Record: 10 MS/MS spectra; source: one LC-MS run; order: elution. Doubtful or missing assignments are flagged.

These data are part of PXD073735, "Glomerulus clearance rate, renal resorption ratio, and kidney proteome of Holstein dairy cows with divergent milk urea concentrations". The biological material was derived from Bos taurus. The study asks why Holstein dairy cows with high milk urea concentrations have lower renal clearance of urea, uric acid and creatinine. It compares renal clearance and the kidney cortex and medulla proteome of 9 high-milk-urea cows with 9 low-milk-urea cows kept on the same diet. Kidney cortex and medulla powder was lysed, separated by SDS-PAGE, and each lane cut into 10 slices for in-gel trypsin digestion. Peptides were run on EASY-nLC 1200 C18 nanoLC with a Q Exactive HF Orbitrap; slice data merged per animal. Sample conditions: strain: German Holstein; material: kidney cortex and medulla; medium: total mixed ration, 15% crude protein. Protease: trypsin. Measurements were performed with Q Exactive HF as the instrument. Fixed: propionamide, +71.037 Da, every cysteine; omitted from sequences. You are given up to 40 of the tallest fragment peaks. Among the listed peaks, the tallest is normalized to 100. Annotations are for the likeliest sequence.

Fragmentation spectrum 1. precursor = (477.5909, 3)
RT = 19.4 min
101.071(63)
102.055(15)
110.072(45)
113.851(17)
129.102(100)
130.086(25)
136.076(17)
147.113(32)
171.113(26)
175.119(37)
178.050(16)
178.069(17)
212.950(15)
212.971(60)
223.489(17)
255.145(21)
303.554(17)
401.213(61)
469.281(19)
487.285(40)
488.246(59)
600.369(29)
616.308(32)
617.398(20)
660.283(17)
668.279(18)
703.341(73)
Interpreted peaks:
* 175.119 = y1 +R
* 401.213 = y3 +PE
* 488.246 = y4 +S
* 616.308 = y5 +Q
* 703.341 = y6 +S
* 487.285 = b5
* 600.369 = b6 +L
* 469.281 = b5-H2O
* 101.071 = immonium Q
* 102.055 = immonium E
Proposed peptides:
1. KISASLQSQSPER (secure, 99%)
Chemical formula: C59H103N19O22
Cleavages seen: 7 of 12
Taxon: Bos taurus
Residues whose order the peaks leave open: K1-S5, P11-E12

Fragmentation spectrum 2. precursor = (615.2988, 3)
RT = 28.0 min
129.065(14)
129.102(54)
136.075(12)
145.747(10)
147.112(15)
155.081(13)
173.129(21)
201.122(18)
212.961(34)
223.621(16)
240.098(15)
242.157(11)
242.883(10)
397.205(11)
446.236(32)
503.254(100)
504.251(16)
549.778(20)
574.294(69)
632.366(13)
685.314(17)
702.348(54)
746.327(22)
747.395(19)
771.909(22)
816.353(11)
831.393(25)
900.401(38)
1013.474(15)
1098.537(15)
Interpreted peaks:
* 446.236 = y4
* 223.621 = y4 2+
* 574.294 = y6 +AG
* 702.348 = y7 +Q
* 831.393 = y8 +E
* 1098.537 = y11 +PGL
* 549.778 = y11 2+
* 201.122 = b2 +VT
* 746.327 = b8
* 900.401 = b10 +PG
* 1013.474 = b11 +L
* 685.314 = y7-NH3
* 173.129 = a2
* 129.065 = AG internal
* 155.081 = PG internal
* 397.205 = PGLE internal
Proposed peptides:
1. VTAGSSQDPGLEQAGPSSR (probable, 90%)
Chemical formula: C74H122N24O31
Cleavages seen: 7 of 18
Taxon: Bos taurus
Residues whose order the peaks leave open: V1-T2, A3-D8, P9-G10, A14-G15, P16-R19

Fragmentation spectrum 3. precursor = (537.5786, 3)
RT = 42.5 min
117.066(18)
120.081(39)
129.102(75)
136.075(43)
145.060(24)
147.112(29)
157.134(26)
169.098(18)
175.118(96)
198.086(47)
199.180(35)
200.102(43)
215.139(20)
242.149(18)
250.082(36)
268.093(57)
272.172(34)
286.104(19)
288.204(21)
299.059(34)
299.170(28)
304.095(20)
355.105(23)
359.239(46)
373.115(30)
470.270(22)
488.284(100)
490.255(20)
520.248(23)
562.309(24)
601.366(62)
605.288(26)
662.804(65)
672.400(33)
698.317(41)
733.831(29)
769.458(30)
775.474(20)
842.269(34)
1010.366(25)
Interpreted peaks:
* 175.118 = y1 +R
* 288.204 = y2 +L
* 359.239 = y3 +A
* 488.284 = y4 +E
* 601.366 = y5 +L
* 1010.366 = b9
* 470.270 = y4-H2O
* 373.115 = b3-NH3
* 120.081 = immonium F
Proposed peptides:
1. [Gln->pyro-Glu]-QMFEGEM[Oxidation]ASLEALR (uncertain, 60%)
2. [Gln->pyro-Glu]-QM[Oxidation]FEGEMASLEALR (outside chance, 25%)
Positional isomers that this scan does not fully resolve.
Taxon: Bos taurus

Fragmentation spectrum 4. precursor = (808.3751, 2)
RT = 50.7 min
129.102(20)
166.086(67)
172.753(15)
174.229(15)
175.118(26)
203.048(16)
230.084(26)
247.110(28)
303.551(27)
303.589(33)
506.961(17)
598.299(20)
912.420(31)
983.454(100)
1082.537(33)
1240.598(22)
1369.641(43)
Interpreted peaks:
* 175.118 = y1 +R
* 598.299 = y4 +EFF
* 912.420 = y7 +AQD
* 983.454 = y8 +A
* 1082.537 = y9 +V
* 1240.598 = y11 +GT
* 1369.641 = y12 +E
* 247.110 = b2 +VM[Oxidation]
Proposed peptides:
1. VM[Oxidation]EGTVAAQDEFFR (secure, 99%)
Chemical formula: C70H106N18O24S
Cleavages seen: 7 of 13
Taxon: Bos taurus
Residues whose order the peaks leave open: V1-M2, G4-T5, A8-D10, E11-F13

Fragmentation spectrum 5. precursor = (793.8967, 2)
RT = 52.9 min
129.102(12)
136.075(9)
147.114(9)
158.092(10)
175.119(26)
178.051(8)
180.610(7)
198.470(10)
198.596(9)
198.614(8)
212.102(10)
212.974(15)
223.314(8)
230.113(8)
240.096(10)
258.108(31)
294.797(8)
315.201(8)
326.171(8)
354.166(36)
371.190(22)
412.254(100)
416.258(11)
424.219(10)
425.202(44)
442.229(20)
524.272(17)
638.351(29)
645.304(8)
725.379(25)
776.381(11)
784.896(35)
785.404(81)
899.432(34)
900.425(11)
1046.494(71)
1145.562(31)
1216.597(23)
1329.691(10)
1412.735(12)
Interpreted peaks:
* 147.114 = y1 +K
* 315.201 = y3 +PA
* 412.254 = y4 +P
* 638.351 = y6 +PE
* 725.379 = y7 +S
* 899.432 = y8 +C
* 1145.562 = y10 +VF
* 1216.597 = y11 +A
* 1329.691 = y12 +L
* 258.108 = b2 +QE
* 371.190 = b3 +L
* 442.229 = b4 +A
* 1046.494 = b9
* 129.102 = y1-H2O
* 240.096 = b2-H2O
* 354.166 = b3-NH3
* 424.219 = b4-H2O
* 425.202 = b4-NH3
* 524.272 = b5-NH3
* 230.113 = a2
* 784.896 = precursor-H2O 2+
Proposed peptides:
1. QELAVFCSPEPPAK (secure, 99%)
Chemical formula: C71H111N17O22S
Cleavages seen: 10 of 13
Taxon: Bos taurus
Residues whose order the peaks leave open: Q1-E2, V5-F6, P12-A13

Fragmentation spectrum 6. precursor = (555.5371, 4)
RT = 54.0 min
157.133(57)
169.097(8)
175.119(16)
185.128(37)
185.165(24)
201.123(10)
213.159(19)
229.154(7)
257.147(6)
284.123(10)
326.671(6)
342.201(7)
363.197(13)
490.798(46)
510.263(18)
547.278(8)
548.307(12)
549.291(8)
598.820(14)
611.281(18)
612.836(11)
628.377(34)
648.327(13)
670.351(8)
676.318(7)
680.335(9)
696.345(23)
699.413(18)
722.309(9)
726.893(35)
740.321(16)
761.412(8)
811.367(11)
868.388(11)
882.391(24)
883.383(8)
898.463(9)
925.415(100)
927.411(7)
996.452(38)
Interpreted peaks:
* 175.119 = y1 +R
* 628.377 = y5
* 699.413 = y6 +A
* 490.798 = y9 2+ +PAL
* 548.307 = y10 2+ +D
* 612.836 = y11 2+ +E
* 726.893 = y13 2+ +DL
* 185.128 = b2 +AL
* 680.335 = b7
* 882.391 = b9 +SD
* 157.133 = a2
* 169.097 = PA internal
* 201.123 = LS internal
* 284.123 = DPA internal
Proposed peptides:
1. ALSHDGVSDLEDPALAPLKDR (secure, 99%)
Chemical formula: C95H155N27O34
Cleavages seen: 10 of 20
Taxon: Bos taurus
Residues whose order the peaks leave open: A1-L2, S3-V7, P13-L15, P17-D20
Likely also present: LAGGDWFTSR/2 at m/z 555.27, with y3 363.197, y4 510.263, y5 696.345, y6 811.367, y7 868.388, y8 925.415, y9 996.452

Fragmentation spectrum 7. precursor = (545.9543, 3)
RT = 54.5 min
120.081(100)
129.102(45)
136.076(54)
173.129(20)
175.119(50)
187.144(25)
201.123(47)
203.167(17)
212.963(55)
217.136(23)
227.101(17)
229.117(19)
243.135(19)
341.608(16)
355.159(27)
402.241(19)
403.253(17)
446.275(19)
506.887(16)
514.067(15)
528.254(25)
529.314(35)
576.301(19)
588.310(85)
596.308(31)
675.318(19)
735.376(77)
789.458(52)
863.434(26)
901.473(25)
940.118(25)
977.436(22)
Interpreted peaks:
* 175.119 = y1 +R
* 402.241 = y3 +NL
* 588.310 = y5 +GE
* 735.376 = y6 +F
* 863.434 = y7 +Q
* 446.275 = b4
* 901.473 = b8
* 529.314 = b5-H2O
* 227.101 = PE internal
* 355.159 = PEQ internal
* 120.081 = immonium F
Proposed peptides:
1. KFGLTPEQFGENLR (probable, 90%)
Chemical formula: C74H114N20O22
Cleavages seen: 6 of 13
Taxon: Bos taurus
Residues whose order the peaks leave open: K1-L4, T5-E7, G10-E11, N12-L13

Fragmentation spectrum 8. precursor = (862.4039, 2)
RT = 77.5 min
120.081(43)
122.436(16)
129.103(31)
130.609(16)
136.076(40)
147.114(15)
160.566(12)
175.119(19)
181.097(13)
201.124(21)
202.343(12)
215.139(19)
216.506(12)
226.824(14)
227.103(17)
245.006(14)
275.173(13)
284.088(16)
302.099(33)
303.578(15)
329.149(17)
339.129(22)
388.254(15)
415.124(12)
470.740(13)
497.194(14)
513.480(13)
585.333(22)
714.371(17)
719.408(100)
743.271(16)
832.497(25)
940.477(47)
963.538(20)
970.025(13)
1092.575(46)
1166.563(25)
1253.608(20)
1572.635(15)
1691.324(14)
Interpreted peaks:
* 147.114 = y1 +K
* 275.173 = y2 +Q
* 388.254 = y3 +L
* 719.408 = y6 +PSF
* 832.497 = y7 +L
* 963.538 = y8 +M
* 1092.575 = y9 +E
* 302.099 = b3 +EGD
* 129.103 = y1-H2O
* 284.088 = b3-H2O
* 415.124 = b4-H2O
* 743.271 = b7-H2O
* 329.149 = AQE internal
* 120.081 = immonium F
Proposed peptides:
1. EGDMAQEMLPSFLQK (secure, 99%)
Chemical formula: C74H118N18O25S2
Cleavages seen: 8 of 14
Taxon: Bos taurus
Residues whose order the peaks leave open: E1-D3, M4-Q6, P10-F12

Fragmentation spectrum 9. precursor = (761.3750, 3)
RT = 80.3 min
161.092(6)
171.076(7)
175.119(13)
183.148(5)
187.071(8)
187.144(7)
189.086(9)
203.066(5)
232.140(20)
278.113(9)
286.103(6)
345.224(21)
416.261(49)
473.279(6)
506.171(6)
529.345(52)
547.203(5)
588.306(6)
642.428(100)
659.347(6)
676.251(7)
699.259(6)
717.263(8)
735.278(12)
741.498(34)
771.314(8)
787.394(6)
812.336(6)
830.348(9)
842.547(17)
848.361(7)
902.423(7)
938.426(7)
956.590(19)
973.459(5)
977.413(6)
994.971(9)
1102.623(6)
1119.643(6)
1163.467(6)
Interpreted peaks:
* 175.119 = y1 +R
* 232.140 = y2 +G
* 345.224 = y3 +I
* 416.261 = y4 +A
* 529.345 = y5 +L
* 642.428 = y6 +L
* 741.498 = y7 +V
* 842.547 = y8 +T
* 956.590 = y9 +N
* 1119.643 = y10 +Y
* 189.086 = b2 +ST
* 506.171 = b5 +DSD
* 735.278 = b7 +QT
* 848.361 = b8 +I
* 1163.467 = b11 +EGE
* 1102.623 = y10-NH3
* 171.076 = b2-H2O
* 286.103 = b3-H2O
* 717.263 = b7-H2O
* 830.348 = b8-H2O
* 161.092 = a2
* 187.071 = EG internal
* 203.066 = DS internal
* 278.113 = YN internal
Proposed peptides:
1. STDSDQTIEGEYNTVLLAIGR (secure, 99%)
Chemical formula: C96H156N26O38
Cleavages seen: 14 of 20
Taxon: Bos taurus
Residues whose order the peaks leave open: S1-T2, D3-D5, Q6-T7, E9-E11

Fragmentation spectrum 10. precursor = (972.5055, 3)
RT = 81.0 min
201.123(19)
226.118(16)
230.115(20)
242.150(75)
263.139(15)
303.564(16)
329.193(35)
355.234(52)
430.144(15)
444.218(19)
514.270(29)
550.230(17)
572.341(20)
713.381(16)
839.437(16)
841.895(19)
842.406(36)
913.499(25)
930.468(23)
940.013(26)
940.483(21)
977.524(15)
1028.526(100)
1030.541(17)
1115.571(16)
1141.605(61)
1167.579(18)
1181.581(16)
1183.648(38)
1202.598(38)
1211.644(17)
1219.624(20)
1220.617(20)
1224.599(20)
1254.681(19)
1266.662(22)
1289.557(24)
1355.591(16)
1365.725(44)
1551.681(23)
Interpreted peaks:
* 1028.526 = y10
* 1141.605 = y11 +I
* 1254.681 = y12 +I
* 1224.599 = y22 2+
* 242.150 = b2 +IQ
* 355.234 = b3 +L
* 839.437 = y7-H2O
Proposed peptides:
1. IQLISNM[Oxidation]LDKVNEM[Oxidation]IIGGGMAFTFLK (uncertain, 60%)